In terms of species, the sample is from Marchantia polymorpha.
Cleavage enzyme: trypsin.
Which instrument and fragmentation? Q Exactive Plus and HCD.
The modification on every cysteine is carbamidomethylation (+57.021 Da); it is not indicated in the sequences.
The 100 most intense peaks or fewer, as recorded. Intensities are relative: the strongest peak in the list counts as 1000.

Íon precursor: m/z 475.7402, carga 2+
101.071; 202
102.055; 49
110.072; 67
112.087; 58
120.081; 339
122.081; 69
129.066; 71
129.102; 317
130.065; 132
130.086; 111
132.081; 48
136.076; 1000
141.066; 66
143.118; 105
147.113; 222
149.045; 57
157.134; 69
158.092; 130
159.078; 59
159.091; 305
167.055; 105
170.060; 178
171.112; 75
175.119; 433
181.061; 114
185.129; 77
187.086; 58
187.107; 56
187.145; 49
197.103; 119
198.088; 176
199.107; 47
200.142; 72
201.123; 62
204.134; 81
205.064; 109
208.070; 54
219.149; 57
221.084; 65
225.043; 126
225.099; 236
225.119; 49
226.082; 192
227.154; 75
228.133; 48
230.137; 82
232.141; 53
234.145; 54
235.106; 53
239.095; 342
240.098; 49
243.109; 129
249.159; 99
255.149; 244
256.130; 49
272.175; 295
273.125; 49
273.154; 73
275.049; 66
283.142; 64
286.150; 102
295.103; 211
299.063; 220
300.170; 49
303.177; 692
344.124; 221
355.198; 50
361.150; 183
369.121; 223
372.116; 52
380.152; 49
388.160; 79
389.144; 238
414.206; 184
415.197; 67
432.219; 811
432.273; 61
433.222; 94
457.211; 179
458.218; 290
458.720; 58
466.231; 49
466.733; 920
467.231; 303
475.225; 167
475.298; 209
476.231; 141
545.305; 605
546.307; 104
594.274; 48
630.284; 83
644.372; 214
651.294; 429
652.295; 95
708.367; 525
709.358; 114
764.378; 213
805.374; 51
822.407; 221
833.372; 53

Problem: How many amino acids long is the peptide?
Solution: A total of 7 residues.

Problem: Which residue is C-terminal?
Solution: R = arginine.

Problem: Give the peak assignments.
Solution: [(175.119, "y1"), (303.177, "y2"), (432.219, "y3"), (545.305, "y4"), (273.154, "y4++"), (708.367, "y5"), (822.407, "y6"), (243.109, "b2"), (158.092, "y1-NH3"), (286.150, "y2-NH3"), (414.206, "y3-H2O"), (415.197, "y3-NH3"), (225.099, "b2-H2O"), (226.082, "b2-NH3"), (388.160, "b3-H2O"), (389.144, "b3-NH3"), (630.284, "b5-H2O"), (101.071, "a1"), (466.733, "parent-H2O++"), (102.055, "imm(E)"), (112.087, "imm(R-NH3)"), (136.076, "imm(Y)"), (433.222, "y3 13C"), (467.231, "parent-H2O++ 13C"), (546.307, "y4 13C")]

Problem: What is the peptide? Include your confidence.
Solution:
#1 QNYLEQR [almost certain]